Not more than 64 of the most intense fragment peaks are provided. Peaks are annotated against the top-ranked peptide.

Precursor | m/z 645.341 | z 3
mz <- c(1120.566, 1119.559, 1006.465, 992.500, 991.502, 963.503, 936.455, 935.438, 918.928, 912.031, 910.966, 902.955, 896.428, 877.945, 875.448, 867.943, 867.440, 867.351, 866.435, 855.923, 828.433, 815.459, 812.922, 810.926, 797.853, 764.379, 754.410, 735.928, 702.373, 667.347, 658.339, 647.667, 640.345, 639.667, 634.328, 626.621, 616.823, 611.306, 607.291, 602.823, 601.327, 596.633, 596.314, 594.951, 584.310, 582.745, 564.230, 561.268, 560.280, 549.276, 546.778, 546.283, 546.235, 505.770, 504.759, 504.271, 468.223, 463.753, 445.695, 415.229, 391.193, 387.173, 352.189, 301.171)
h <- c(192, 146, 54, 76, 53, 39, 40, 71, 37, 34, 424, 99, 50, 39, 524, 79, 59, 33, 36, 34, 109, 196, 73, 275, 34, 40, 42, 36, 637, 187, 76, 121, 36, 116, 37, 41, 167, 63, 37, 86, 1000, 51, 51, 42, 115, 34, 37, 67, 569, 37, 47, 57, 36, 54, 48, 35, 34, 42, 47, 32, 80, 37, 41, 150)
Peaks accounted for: y3 +TDR = 391.19, y4 +L = 504.27, y5 +P = 601.33, y5^2+ = 301.17, y6 +T = 702.37, y7 +I = 815.46, y13^2+ = 810.93, y14^2+ +E = 875.45, y15^2+ +A = 910.97, b5 = 584.31, b7 +PF = 828.43, b8 +Y = 991.50, b9 +Q = 1119.56, b9^2+ = 560.28, b10^2+ +I = 616.82, b11^2+ +T = 667.35, y8-NH3^2+ = 463.75, y14-H2O^2+ = 866.44, b11-H2O^2+ = 658.34, a8 = 963.50, precursor-NH3^3+ = 639.67, b9 isotope = 1120.57
Call: IAENRPFYQITPLTDR 99%
Modified residues: none
Elemental formula: C87H136N24O26
Backbone bonds with an ion: 11 of 15
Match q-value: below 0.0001
Neutral mass: 1933.001 Da

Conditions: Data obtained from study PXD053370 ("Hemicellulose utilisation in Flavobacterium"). The sample was sourced from Flavobacterium sp. F52. Recorded for this sample: strain: DSM2064 (UW101); material: whole cells; medium: minimal A medium with glucose. Enzymatic digestion was performed using trypsin. Data were collected on Orbitrap Fusion.